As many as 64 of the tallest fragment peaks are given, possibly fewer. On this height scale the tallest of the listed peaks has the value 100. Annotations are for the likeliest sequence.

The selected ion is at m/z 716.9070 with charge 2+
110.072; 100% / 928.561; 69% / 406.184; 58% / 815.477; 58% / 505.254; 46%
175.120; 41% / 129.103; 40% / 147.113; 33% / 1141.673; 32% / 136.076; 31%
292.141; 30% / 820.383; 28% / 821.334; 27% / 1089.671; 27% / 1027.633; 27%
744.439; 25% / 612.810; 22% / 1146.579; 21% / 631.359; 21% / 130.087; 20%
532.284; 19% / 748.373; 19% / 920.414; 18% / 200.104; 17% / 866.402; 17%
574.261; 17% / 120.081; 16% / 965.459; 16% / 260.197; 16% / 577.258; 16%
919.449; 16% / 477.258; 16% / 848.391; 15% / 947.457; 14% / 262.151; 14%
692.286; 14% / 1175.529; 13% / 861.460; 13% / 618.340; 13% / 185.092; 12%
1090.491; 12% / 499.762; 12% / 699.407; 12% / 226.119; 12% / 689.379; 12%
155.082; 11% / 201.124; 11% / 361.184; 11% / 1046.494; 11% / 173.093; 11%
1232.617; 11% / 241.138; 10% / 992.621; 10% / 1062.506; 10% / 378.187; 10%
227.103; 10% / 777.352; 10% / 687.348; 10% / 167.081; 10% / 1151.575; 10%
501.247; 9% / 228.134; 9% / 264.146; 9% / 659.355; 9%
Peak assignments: 175.120 -> y1+; 532.284 -> y6+; 631.359 -> y7+; 744.439 -> y8+; 815.477 -> y9+; 928.561 -> y10+; 1027.633 -> y11+; 1141.673 -> y12+; 155.082 -> b2+; 292.141 -> b3+; 406.184 -> b4+; 505.254 -> b5+; 618.340 -> b6+; 689.379 -> b7+; 264.146 -> a3+; 378.187 -> a4+; 477.258 -> a5+; 173.093 -> int(AT); 110.072 -> imm(H)
Suggested sequence: [+26.0157]-AGHNVIALVGGATAR (85%) or other (15%)
Mass error: +3.3 ppm
Matched intensity: 46%
Backbone bonds with an ion: 9 of 14
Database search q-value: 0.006
Protein match: Tyrosine--tRNA ligase, mitochondrial (YARS2, Q9Y2Z4)
Protein positions: 104-118
Taxon: Homo sapiens

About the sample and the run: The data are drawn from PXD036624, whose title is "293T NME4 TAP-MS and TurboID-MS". Sample species: Homo sapiens. Experimental condition: strain: HEK293T; material: cells; treatment: bait: NME4. enzyme=trypsin. The measurements used Q Exactive HF as the mass spectrometer and HCD for fragmentation.